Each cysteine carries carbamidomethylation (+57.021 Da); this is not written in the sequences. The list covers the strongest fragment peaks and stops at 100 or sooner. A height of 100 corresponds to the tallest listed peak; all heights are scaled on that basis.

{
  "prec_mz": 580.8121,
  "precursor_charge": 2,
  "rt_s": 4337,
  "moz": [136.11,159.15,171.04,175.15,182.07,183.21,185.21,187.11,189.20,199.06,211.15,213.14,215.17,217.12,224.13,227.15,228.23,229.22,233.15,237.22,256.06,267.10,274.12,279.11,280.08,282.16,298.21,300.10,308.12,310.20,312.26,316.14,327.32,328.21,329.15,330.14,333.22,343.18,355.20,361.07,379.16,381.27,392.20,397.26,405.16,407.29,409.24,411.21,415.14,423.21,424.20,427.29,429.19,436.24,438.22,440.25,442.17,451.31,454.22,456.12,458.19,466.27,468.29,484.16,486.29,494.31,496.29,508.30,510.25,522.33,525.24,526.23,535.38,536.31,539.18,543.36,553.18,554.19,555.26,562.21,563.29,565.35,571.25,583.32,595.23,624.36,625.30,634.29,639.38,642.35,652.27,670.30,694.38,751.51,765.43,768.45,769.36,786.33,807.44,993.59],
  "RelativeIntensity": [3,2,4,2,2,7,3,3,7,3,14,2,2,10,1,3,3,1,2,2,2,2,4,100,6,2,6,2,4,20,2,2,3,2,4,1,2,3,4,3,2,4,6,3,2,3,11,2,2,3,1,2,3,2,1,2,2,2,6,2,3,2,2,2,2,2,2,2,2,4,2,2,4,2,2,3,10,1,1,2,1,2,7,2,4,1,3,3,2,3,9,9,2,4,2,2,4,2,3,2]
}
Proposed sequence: SEGSPLVVLPY
Reliability: 99%
Molecular formula: C54H85N11O17 | Calculated monoisotopic mass: 1159.6125 Da | Error: -2.4 ppm | Backbone bonds with an ion: 9 of 10 | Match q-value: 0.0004 | Observed mass: 1159.610 Da | Termini: one end was not made by the enzyme
Peak assignments: y1 182.07, y2 279.11, y3 392.20, b2 217.12, b3 274.12, b4 361.07, b5 458.19, b6 571.25, b7 670.30, b8 769.36, b2-H2O 199.06, b4-H2O 343.18, b5-H2O 440.25, b6-H2O 553.18, b7-H2O 652.27, a7 642.35, imm(Y) 136.11, b6-H2O isotope 554.19

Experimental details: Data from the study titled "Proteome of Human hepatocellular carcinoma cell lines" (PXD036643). Material from Homo sapiens was analysed. Recorded for this sample: run type: fraction series; strain: HCCLM3; material: cultured cells; health: hepatocellular carcinoma; medium: DMEM with 10% fetal bovine serum; extract: whole-cell lysate tryptic peptides, high-pH reversed-phase fractionated; fraction: 4. Proteins were proteolysed with trypsin. MS/MS on Q Exactive HF, fragmentation by HCD. Low-resolution MS/MS; allow 0.5 m/z on fragment masses.